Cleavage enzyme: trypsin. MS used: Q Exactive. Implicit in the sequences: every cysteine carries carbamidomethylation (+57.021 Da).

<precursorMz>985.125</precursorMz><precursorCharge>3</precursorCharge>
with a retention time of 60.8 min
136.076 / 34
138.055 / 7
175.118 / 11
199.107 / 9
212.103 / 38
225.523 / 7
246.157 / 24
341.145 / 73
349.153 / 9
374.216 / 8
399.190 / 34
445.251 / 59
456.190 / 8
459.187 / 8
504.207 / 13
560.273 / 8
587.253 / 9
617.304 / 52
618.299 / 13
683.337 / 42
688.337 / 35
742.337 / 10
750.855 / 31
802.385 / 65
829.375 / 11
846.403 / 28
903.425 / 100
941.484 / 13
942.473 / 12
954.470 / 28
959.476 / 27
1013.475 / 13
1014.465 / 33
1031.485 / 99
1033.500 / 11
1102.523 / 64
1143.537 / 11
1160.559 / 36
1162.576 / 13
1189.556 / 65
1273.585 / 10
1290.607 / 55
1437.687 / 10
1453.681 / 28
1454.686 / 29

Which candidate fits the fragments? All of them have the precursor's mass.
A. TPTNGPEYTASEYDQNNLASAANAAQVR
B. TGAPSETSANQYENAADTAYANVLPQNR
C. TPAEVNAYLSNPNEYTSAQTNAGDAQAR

Candidate C, TPAEVNAYLSNPNEYTSAQTNAGDAQAR. Looking at matched b and y ions, we get 2 for A, 1 for B and 20 for C.

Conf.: near certain
Annotation:
ion	m/z
imm(Y)	136.076
y1	175.118
b2	199.107
internal NP	212.103
y2	246.157
internal PNE	341.145
internal NAY	349.153
y3	374.216
b4	399.190
y4	445.251
internal PNEY	504.207
y5	560.273
y6	617.304
b7	683.337
y7	688.337
y8	802.385
b8-NH3	829.375
b8	846.403
y9	903.425
b9-H2O	941.484
b9-NH3	942.473
b9	959.476
y10-H2O	1013.475
y10-NH3	1014.465
y10	1031.485
y11	1102.523
b11-NH3	1143.537
b11	1160.559
y12	1189.556
y13-NH3	1273.585
y13	1290.607
y14	1453.681
y14 M+1	1454.686